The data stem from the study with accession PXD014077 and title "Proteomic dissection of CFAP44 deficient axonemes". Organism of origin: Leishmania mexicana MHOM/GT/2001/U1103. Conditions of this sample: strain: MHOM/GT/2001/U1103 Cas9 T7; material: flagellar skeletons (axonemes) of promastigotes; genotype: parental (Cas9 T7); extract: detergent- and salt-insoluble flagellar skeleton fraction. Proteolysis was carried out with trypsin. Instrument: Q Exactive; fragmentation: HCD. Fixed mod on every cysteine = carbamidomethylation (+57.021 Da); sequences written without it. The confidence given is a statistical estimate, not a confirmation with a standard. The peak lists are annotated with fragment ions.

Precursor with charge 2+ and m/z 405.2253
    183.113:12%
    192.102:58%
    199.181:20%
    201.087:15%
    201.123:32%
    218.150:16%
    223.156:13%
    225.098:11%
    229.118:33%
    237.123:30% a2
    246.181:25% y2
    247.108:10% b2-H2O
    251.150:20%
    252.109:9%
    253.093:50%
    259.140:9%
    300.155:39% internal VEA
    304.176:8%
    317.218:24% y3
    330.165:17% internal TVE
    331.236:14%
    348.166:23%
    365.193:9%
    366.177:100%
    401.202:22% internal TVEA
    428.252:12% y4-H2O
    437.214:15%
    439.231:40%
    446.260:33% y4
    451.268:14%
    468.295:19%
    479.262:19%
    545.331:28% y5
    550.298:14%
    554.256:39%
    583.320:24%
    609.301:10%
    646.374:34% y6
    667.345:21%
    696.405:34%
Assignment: YTVEAVK, 99%
Modified residues: none
Calculated mass: 808.4331 Da
Precursor mass error: +3.7 ppm
Cleavages seen: 5 of 6
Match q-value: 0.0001
From protein: Glyceraldehyde-3-phosphate dehydrogenase (LMXM_29_2980, E9B170)
Residues: 62-68
Measured neutral mass: 808.436 Da